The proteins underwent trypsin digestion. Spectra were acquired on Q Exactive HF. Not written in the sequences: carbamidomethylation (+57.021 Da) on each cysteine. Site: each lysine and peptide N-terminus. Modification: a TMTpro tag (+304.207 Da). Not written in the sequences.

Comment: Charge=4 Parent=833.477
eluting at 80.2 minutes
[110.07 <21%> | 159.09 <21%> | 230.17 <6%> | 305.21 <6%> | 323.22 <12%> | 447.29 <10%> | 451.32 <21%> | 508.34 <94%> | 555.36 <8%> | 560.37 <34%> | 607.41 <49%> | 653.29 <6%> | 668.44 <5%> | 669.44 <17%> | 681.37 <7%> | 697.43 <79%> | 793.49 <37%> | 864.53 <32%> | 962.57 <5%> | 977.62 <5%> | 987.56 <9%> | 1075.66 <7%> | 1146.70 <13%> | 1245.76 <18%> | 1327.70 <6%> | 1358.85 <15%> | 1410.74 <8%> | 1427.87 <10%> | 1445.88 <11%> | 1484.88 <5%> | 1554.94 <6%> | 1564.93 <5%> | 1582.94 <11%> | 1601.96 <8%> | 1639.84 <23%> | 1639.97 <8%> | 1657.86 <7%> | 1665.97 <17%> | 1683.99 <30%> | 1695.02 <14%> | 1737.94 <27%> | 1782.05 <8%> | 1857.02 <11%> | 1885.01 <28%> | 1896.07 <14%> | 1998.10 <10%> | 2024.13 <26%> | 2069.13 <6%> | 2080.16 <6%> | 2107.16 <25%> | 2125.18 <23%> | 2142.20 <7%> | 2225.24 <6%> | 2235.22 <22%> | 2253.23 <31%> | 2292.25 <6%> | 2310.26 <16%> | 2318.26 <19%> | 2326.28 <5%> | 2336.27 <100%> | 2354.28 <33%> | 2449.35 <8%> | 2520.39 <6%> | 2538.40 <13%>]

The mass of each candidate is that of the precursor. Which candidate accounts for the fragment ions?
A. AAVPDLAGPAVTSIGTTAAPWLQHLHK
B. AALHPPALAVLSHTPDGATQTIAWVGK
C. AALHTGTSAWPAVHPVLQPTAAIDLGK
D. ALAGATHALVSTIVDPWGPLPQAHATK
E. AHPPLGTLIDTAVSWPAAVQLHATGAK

Pick B, AALHPPALAVLSHTPDGATQTIAWVGK.

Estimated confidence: 0.99
Peak assignments: 110.07 is imm. H, 159.09 is imm. W, 305.21 is whole tag, 447.29 is b2, 451.32 is y1, 508.34 is y2, 560.37 is b3, 607.41 is y3, 669.44 is a4, 697.43 is b4, 793.49 is y4, 864.53 is y5, 962.57 is b7, 977.62 is y6, 1075.66 is b8, 1146.70 is b9, 1245.76 is b10, 1358.85 is b11, 1427.87 is b12-H2O, 1445.88 is b12, 1554.94 is a13, 1564.93 is b13-H2O, 1582.94 is b13, 1665.97 is b14-H2O, 1683.99 is b14, 1896.07 is b16, 2024.13 is b18, 2107.16 is b19-H2O, 2125.18 is b19, 2225.24 is a20, 2235.22 is b20-H2O, 2253.23 is b20, 2326.28 is a21, 2336.27 is b21-H2O, 2354.28 is b21, 2449.35 is b22-H2O, 2520.39 is b23-H2O, 2538.40 is b23